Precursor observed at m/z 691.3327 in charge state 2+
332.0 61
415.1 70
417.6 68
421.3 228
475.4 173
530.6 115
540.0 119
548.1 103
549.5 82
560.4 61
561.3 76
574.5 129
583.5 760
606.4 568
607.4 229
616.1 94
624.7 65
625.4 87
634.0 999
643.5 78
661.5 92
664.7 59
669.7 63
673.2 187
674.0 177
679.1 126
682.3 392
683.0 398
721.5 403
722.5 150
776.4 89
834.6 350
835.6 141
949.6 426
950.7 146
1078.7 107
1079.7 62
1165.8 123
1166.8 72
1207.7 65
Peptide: DTSEDLDGKFVR
Reliability: 0.99
Other candidates: nothing close
Molecular formula: C58H92N16O23; Intensity explained: 79%; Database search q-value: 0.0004; Source protein: Putative cell wall binding repeat-containing protein (SAMN02745229_04032, A0A1M6G673); Residues: 1849-1860; Organism: Butyrivibrio fibrisolvens; Precursor neutral mass: 1380.651 Da
Peak assignments: b4-H2O+ = 415.1 | y3+ = 421.3 | y8++ = 475.4 | y9++ = 540.0 | b5+ = 548.1 | y4+ = 549.5 | y10-H2O++ = 574.5 | y10++ = 583.5 | y5+ = 606.4 | y5+ M+1 = 607.4 | y11++ = 634.0 | b6-H2O+ = 643.5 | b6+ = 661.5 | precursor-H2O++ = 682.3 | y6+ = 721.5 | y6+ M+1 = 722.5 | b7+ = 776.4 | y7+ = 834.6 | y7+ M+1 = 835.6 | y8+ = 949.6 | y8+ M+1 = 950.7 | y9+ = 1078.7 | y9+ M+1 = 1079.7 | y10+ = 1165.8 | y10+ M+1 = 1166.8 | b11+ = 1207.7

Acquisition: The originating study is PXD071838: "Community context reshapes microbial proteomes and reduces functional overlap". For digestion, trypsin was used. Fragmented using CID. Fragment masses are of low resolution, good to about 0.5 m/z.